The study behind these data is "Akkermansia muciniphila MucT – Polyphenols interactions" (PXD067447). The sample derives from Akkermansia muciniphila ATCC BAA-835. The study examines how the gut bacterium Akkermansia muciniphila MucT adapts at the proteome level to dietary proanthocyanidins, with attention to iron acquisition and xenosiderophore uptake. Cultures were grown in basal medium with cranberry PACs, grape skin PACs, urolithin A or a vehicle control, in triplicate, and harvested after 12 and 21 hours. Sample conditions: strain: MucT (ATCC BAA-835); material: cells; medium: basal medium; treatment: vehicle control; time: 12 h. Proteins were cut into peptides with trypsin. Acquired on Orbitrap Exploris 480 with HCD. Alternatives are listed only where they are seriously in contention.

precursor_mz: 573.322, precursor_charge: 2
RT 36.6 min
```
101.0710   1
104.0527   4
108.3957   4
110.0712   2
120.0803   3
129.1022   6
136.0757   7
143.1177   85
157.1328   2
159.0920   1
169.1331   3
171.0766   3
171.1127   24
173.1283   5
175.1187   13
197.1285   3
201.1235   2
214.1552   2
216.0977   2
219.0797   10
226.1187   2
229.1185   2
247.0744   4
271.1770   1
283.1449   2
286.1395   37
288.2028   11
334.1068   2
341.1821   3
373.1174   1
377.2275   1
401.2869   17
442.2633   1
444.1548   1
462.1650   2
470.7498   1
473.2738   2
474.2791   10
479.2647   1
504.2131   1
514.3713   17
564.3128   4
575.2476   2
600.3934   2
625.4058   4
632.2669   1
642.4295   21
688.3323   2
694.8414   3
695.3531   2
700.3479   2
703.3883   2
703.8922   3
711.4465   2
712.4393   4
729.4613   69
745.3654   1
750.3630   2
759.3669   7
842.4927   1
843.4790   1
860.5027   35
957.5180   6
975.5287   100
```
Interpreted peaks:
- 175.1187: y1 +R
- 288.2028: y2 +L
- 401.2869: y3 +L
- 514.3713: y4 +I
- 642.4295: y5 +Q
- 729.4613: y6 +S
- 860.5027: y7 +M
- 975.5287: y8 +D
- 171.1127: b2 +GI
- 286.1395: b3 +D
- 504.2131: b5 +MS
- 632.2669: b6 +Q
- 271.1770: y2-NH3
- 625.4058: y5-NH3
- 711.4465: y6-H2O
- 712.4393: y6-NH3
- 842.4927: y7-H2O
- 843.4790: y7-NH3
- 957.5180: y8-H2O
- 479.2647: y8-H2O^2+
- 143.1177: a2
- 564.3128: p-H2O^2+
- 201.1235: ID-CO internal
- 216.0977: SQ internal
- 219.0797: MS internal
- 229.1185: ID internal
- 247.0744: DM internal
- 334.1068: DMS internal
- 442.2633: SQIL internal
- 462.1650: DMSQ internal
- 101.0710: immonium Q
- 104.0527: immonium M
Best candidate: GIDMSQILLR [99%]
Elemental formula: C49H88N14O15S; Matched intensity: 84%; Protein: Peptidase M20 (Amuc_1759, B2UMM1); Protein's organism: Akkermansia muciniphila; Precursor neutral mass: 1144.629 Da